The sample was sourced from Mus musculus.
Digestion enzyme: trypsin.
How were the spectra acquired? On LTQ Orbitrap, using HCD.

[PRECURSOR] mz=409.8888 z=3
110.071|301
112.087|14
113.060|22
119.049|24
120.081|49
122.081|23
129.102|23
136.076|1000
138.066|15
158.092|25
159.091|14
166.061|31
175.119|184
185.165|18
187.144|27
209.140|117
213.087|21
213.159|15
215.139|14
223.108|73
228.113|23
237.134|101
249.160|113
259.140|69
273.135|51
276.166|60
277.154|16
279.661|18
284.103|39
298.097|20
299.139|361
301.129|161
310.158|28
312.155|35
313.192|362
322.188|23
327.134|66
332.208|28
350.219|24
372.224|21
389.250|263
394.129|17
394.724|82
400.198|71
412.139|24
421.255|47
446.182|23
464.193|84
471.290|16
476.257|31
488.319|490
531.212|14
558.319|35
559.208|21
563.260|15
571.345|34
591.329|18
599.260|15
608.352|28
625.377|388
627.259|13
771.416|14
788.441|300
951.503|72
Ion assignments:
| m/z | ion |
|---|---|
| 175.119 | y1 +R |
| 276.166 | y2 +T |
| 389.250 | y3 +I |
| 488.319 | y4 +V |
| 625.377 | y5 +H |
| 313.192 | y5 2+ |
| 788.441 | y6 +Y |
| 394.724 | y6 2+ |
| 951.503 | y7 +Y |
| 476.257 | y7 2+ |
| 277.154 | b2 +IY |
| 158.092 | y1-NH3 |
| 372.224 | y3-NH3 |
| 471.290 | y4-NH3 |
| 608.352 | y5-NH3 |
| 771.416 | y6-NH3 |
| 249.160 | a2 |
| 185.165 | int. VI-CO |
| 187.144 | int. IT-CO |
| 209.140 | int. HV-CO |
| 213.159 | int. VI |
| 215.139 | int. IT |
| 237.134 | int. HV |
| 273.135 | int. YH-CO |
| 299.139 | int. YY-CO |
| 301.129 | int. YH |
| 327.134 | int. YY |
| 350.219 | int. HVI |
| 400.198 | int. YHV |
| 464.193 | int. YYH |
| 563.260 | int. YYHV |
| 627.259 | int. YYYH |
| 110.071 | immonium H |
| 112.087 | immonium R-NH3 |
| 136.076 | immonium Y |
Candidates, best first: {"IYYYHVITR": "almost certain, 99%"}
PTMs: none
Elemental formula: C60H86N14O14
Theoretical neutral mass: 1226.6448 Da
Precursor mass error: -0.2 ppm
Explained intensity: 86%
Bond coverage: 7 of 8
Protein's organism: Mus musculus